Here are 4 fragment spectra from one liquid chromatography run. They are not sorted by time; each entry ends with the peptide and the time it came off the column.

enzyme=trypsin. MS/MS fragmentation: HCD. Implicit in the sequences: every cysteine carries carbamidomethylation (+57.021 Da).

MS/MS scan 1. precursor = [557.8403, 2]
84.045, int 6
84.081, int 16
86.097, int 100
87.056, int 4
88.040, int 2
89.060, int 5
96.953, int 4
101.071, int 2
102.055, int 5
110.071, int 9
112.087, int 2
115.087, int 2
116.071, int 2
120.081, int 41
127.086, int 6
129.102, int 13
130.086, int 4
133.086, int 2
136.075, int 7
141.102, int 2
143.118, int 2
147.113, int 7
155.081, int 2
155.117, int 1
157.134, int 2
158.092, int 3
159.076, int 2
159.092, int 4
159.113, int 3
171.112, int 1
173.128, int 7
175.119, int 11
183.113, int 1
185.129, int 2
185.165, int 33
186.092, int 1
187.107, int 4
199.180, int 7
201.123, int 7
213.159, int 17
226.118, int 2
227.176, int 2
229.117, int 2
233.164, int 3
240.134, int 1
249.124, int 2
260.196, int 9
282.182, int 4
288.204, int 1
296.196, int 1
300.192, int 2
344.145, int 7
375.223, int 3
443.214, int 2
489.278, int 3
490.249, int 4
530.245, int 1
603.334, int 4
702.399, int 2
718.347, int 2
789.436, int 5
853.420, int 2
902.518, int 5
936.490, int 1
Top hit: VLLSVLDDLK (confidence 99%)
Annotation: immonium K-NH3 at 84.081; immonium L/I at 86.097; immonium D at 88.040; y1-H2O at 129.102; y1-NH3 at 130.086; y1 at 147.113; int(SV-CO) at 159.113; int(LS-CO) at 173.128; int(LS-H2O) at 183.113; a2 at 185.165; int(SV) at 187.107; int(LL-CO) at 199.180; int(LS) at 201.123; b2 at 213.159; int(LL) at 227.176; int(LD) at 229.117; y2 at 260.196; int(LSV-H2O) at 282.182; int(LSV) at 300.192; int(LDD) at 344.145; y3 at 375.223; int(VLDD) at 443.214; y4 at 490.249; y5 at 603.334; y6 at 702.399; y7 at 789.436; y8 at 902.518
tR = 58.9 min

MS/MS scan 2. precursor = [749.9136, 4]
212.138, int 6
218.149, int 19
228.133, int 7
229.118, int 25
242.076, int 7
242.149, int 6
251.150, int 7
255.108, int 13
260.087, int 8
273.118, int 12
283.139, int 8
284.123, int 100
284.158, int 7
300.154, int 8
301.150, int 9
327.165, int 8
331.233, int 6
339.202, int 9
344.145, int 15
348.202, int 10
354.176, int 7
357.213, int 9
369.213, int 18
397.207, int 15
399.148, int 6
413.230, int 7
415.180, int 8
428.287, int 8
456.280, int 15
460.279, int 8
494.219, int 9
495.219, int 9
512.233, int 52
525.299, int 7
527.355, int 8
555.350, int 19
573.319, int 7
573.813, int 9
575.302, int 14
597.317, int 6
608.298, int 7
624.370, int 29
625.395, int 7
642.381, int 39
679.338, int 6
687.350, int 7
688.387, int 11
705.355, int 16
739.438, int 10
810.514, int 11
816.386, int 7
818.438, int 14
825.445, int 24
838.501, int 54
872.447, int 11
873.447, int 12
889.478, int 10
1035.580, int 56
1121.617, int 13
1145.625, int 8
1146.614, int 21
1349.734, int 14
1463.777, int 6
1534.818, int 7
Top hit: KLDVVSPVPADIDIANSVQPIHIDEIAK (confidence 99%)
Annotation: y2 at 218.149; int(VQ) at 228.133; int(LD) at 229.118; int(IH) at 251.150; int(ANS-H2O) at 255.108; int(ANS) at 273.118; int(NSV-H2O) at 283.139; int(PAD) at 284.123; int(VSP) at 284.158; int(ADI) at 300.154; int(NSV) at 301.150; y3 at 331.233; b3-H2O at 339.202; int(DID) at 344.145; int(PIH) at 348.202; b3 at 357.213; int(PADI) at 397.207; y7^2 at 413.230; int(ADID) at 415.180; a4 at 428.287; b4 at 456.280; y4 at 460.279; int(HIDE) at 495.219; int(PADID) at 512.233; a5 at 527.355; b5 at 555.350; y10-H2O^2 at 573.319; y10-NH3^2 at 573.813; y5 at 575.302; b6-H2O at 624.370; b6 at 642.381; y6 at 688.387; int(PIHIDE) at 705.355; b7 at 739.438; y7 at 825.445; b8 at 838.501; y16-NH3^2 at 873.447; b25^3 at 889.478; y9 at 1035.580; b11 at 1121.617; y10-H2O at 1145.625; y10-NH3 at 1146.614; b13 at 1349.734; y13 at 1463.777; y14 at 1534.818
tR = 62.3 min

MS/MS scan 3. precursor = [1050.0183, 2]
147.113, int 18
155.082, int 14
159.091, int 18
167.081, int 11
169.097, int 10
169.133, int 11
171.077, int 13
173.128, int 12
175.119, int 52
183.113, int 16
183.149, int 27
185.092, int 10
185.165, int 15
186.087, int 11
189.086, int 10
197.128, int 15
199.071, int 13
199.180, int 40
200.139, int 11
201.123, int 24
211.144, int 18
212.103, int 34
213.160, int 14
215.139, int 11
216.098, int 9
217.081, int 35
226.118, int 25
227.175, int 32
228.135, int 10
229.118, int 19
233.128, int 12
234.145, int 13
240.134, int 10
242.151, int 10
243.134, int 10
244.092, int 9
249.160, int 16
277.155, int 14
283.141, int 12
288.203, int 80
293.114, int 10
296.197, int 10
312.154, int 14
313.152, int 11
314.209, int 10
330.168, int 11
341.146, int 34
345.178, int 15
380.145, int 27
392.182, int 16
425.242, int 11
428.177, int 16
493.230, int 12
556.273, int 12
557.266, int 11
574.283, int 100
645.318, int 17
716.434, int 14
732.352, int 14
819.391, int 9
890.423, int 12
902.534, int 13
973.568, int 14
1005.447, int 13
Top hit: ILSEYLDLFDASSAPNESK (confidence 90%)
Annotation: y1 at 147.113; a2 at 199.180; b2 at 227.175; y2 at 234.145; int(APN) at 283.141; b3-H2O at 296.197; int(LSE-H2O) at 312.154; b3 at 314.209; int(LSE) at 330.168; int(PNE) at 341.146; y3-H2O at 345.178; int(SEY) at 380.145; int(YLD) at 392.182; b4-H2O at 425.242; int(PNES) at 428.177; int(LSEY) at 493.230; y5-H2O at 556.273; y5 at 574.283; y6 at 645.318; y7 at 732.352; y8 at 819.391; y9 at 890.423; y10 at 1005.447
tR = 65.6 min

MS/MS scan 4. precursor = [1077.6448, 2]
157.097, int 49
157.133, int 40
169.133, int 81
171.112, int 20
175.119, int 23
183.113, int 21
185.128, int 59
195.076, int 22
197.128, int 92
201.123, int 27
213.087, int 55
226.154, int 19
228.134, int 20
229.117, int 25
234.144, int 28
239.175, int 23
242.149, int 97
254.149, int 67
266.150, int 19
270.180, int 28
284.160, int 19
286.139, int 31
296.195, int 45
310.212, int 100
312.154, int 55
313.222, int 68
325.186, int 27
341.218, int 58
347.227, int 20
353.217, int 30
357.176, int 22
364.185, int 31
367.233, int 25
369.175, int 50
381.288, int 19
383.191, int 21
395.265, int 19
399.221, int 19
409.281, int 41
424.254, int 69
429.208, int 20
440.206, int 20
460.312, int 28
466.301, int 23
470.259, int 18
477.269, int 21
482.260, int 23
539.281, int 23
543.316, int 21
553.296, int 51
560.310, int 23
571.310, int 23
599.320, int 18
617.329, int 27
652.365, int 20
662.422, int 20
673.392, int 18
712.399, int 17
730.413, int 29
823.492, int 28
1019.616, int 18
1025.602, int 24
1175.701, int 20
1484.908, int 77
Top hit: ALGVETVPVLVGPVSYLLLSK (confidence 99%)
Annotation: a2 at 157.133; b2 at 185.128; y2 at 234.144; b3 at 242.149; int(VGP) at 254.149; int(PVS-H2O) at 266.150; int(LGV) at 270.180; int(PVS) at 284.160; int(GVE) at 286.139; int(VPV) at 296.195; int(PVL) at 310.212; a4 at 313.222; b4 at 341.218; y3 at 347.227; int(VGPV) at 353.217; int(SYL) at 364.185; int(LVGP) at 367.233; int(LGVE) at 399.221; int(VPVL) at 409.281; y4 at 460.312; int(PVLVG) at 466.301; b5 at 470.259; int(SYLL) at 477.269; a6 at 543.316; b6-H2O at 553.296; int(PVSYL) at 560.310; b6 at 571.310; b7-H2O at 652.365; int(PVSYLL) at 673.392; y7 at 823.492; y9 at 1019.616; y11 at 1175.701; y14 at 1484.908
tR = 73.7 min